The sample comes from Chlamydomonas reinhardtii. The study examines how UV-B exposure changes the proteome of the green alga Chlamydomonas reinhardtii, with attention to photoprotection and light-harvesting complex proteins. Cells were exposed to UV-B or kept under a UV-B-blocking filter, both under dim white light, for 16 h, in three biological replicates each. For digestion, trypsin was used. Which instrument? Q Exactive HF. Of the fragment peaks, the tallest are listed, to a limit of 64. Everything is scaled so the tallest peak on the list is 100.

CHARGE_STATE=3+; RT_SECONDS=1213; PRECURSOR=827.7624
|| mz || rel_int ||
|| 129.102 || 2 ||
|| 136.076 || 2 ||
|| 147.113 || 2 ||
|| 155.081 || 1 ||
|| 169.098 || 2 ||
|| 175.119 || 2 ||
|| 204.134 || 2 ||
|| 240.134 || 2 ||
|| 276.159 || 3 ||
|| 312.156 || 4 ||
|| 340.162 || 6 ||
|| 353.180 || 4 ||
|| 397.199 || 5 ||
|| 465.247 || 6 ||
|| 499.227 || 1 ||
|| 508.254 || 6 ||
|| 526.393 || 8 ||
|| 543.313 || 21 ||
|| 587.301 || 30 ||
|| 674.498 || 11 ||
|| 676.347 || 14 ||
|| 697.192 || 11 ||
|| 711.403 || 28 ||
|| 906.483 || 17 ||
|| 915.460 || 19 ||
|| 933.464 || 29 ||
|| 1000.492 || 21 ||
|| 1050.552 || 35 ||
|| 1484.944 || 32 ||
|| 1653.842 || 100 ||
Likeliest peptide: APAPGAPAAAASPSVSAGPGGGAPAPAVEK
Estimated probability: 0.90
Modified residues: none | Molecular formula: C108H173N31O36 | Monoisotopic mass: 2480.2660 Da | Precursor error: -0.2 ppm | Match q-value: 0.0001 | Protein match: Protein kinase domain-containing protein (CHLRE_10g431950v5, A0A2K3D9X3) | Organism: Chlamydomonas reinhardtii | Order taken from the database: A1-P2, P4-A6, P7-S12, P13-G18, P19-A23, P24-A25, P26-V28
Peak identities: 147.113 (y1+), 276.159 (y2+), 543.313 (y5+), 711.403 (y7+), 1050.552 (y12+), 169.098 (b2+), 240.134 (b3+), 465.247 (b6+), 933.464 (b12+), 129.102 (y1-H2O+), 1000.492 (y24-NH3++), 915.460 (b12-H2O+), 340.162 (internal-PGGGA)